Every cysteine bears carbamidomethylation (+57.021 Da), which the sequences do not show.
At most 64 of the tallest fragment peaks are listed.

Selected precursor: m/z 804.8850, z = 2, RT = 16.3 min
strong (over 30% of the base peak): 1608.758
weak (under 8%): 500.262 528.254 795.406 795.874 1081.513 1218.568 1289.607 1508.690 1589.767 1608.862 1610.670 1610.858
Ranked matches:
1) VGYAHGTEEFTLER	low, 60%
2) something unlisted	low, 40%
Observed mass: 1607.755 Da
Peak annotations: 1081.513 = y9, 1218.568 = y10, 1289.607 = y11, 528.254 = b5, 500.262 = a5, 795.874 = parent-H2O++, 1608.758 = parent

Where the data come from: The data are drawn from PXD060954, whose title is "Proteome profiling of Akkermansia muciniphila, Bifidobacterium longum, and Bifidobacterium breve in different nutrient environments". Sample species: Akkermansia muciniphila ATCC BAA-835. Recorded for this sample: strain: ATCC BAA-835; treatment: monoculture; medium: BHI base medium; material: cell pellet; time: 24 h. Digest: trypsin. The mass spectrometer used for acquisition was timsTOF Pro.